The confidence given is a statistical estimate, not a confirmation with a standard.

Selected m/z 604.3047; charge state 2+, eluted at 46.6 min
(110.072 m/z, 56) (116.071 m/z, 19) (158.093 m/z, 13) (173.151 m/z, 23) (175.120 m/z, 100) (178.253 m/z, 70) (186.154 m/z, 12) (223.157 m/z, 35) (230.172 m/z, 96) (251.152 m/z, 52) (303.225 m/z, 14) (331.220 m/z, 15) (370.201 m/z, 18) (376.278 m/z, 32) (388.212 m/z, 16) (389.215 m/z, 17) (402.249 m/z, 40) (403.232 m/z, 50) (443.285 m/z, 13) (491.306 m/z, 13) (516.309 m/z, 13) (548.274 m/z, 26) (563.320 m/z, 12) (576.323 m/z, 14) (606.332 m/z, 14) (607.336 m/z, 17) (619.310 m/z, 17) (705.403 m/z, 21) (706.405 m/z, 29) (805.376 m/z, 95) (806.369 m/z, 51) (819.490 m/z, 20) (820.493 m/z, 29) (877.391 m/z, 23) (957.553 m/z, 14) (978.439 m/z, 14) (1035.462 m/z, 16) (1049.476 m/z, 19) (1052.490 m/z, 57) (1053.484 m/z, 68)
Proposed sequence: (tmt)-TGC(cam)AADVQ(deam)R (confidence 98%)
Modifications: a TMT 6/10/11-plex tag on the N-terminus, carbamidomethylation on C3 and deamidation on Q8
Molecular formula: C45[13C]4H83N14[15N]O18S
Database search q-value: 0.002
From protein: Citryl-CoA lyase (Dhaf_3086, B8G048)
Residues: 95-103
Organism: Desulfitobacterium hafniense
Measured neutral mass: 1206.595 Da
Order not shown by the fragments: G2-C3, A5-D6, V7-Q8
Ions assigned:
158.093 y1-17
175.120 y1
230.172 whole tag
303.225 a1
331.220 b1
403.232 y3
548.274 b3
619.310 b4
805.376 b6
877.391 y8

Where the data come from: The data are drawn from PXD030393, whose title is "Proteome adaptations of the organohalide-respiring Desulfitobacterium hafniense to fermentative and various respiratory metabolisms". Sample origin: Desulfitobacterium hafniense DCB-2. Conditions of this sample: strain: DCB-2; material: cells; extract: OFF-Gel peptide fraction; fraction: 07. Proteolytic enzyme: trypsin. Mass spectrometer Orbitrap Fusion Lumos, fragmentation HCD.